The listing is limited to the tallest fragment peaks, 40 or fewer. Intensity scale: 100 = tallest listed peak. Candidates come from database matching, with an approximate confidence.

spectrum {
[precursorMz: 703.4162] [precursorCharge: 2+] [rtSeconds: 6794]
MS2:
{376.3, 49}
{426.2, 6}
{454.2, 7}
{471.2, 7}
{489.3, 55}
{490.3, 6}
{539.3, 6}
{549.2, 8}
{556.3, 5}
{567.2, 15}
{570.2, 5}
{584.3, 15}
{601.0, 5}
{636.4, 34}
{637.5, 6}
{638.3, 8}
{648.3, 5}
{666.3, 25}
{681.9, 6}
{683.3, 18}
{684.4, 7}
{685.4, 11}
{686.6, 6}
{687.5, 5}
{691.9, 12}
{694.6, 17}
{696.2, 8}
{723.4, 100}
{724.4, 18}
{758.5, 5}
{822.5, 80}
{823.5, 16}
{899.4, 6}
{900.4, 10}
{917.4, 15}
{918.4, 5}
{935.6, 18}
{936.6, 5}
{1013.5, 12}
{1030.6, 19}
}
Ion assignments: 376.3 y1 +K(tmt), 489.3 y2 +L, 636.4 y3 +F, 723.4 y4 +S, 822.5 y5 +V, 935.6 y6 +I, 584.3 b6, 683.3 b7 +V, 917.4 b9 +SF, 1030.6 b10 +L, 454.2 b5-NH3, 567.2 b6-NH3, 666.3 b7-NH3, 899.4 b9-H2O, 900.4 b9-NH3, 1013.5 b10-NH3, 556.3 a6, 694.6 precursor-H2O^2, 490.3 y2 iso1, 637.5 y3 iso1, 684.4 b7 iso1, 724.4 y4 iso1, 823.5 y5 iso1, 918.4 b9 iso1, 936.6 y6 iso1
Suggested sequence: LGGNEIVSFLK(tmt)
Confidence: confident
Modified residues: a TMT 6/10/11-plex tag on K11
Formula: C62[13C]4H109N14[15N]O18
Calculated monoisotopic mass: 1404.8180 Da
Cleavages seen: 6 of 10
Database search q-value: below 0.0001
Protein: Dolichol-phosphate mannosyltransferase subunit 1 (DPM1, O60762)
Protein's organism: Homo sapiens
Precursor neutral mass: 1404.818 Da

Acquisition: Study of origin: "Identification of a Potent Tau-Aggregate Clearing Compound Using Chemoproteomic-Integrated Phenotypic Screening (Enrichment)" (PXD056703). The sample under study is from Homo sapiens. Live SH-SY5Y cells treated with probe (5 µM) ± competitor (25 µM) 30 min; lysis, CuAAC click to biotin-azide, MeOH/CHCl3 precipitation, reduction/alkylation, streptavidin enrichment, on-bead trypsin digestion, TMT labelling, fractionation; Orbitrap Fusion Lumos. Conditions of this sample: strain: SH-SY5Y; material: cell lysate; extract: streptavidin enrichment of probe-labelled proteins. The digest was prepared with trypsin. Tandem mass spectra were obtained on Orbitrap Fusion Lumos by means of CID fragmentation. Low-resolution MS/MS; allow 0.5 m/z on fragment masses.